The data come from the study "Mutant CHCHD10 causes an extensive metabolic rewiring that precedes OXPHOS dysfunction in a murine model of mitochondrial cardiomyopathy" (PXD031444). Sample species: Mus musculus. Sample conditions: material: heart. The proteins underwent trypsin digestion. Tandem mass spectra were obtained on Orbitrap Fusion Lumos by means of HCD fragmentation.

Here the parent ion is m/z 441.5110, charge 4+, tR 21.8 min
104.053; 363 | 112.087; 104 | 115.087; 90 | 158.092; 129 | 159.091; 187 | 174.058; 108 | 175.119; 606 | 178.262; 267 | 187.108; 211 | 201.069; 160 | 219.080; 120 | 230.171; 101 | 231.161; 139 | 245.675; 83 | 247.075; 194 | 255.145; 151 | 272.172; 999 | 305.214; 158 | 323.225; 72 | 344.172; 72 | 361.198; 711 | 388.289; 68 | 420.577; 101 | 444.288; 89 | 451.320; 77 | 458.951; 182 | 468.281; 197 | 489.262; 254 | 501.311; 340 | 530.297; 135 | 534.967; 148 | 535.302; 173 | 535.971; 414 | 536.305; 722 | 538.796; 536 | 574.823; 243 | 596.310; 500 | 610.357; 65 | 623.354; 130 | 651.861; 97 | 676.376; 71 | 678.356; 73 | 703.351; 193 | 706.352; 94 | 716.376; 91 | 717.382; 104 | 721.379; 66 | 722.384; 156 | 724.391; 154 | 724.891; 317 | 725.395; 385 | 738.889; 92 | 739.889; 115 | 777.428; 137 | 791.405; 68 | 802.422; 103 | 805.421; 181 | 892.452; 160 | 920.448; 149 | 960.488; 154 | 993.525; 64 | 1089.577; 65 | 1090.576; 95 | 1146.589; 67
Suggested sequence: [+304.2071]-RGPPEK[+304.2071]EWR
Assignment confidence: very high
Runners-up: none
PTMs: a TMTpro tag on the N-terminus and a TMTpro tag on K6
Chemical formula: C67[13C]14H129N19[15N]4O20
Error: +0.8 ppm
Matched intensity: 25%
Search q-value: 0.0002
From protein: Eukaryotic translation initiation factor 3 subunit A (Eif3a, P23116)
Protein positions: 911-919
Species: Mus musculus
Matched peaks: 112.087 immonium R-NH3, 158.092 y(1)-NH3, 159.091 immonium W, 175.119 y(1), 231.161 b(1)²⁺, 305.214 cleaved tag, 344.172 y(2)-NH3, 361.198 y(2), 468.281 b(7)³⁺, 501.311 b(2)-NH3, 574.823 y(6)²⁺, 623.354 y(7)²⁺, 651.861 y(8)²⁺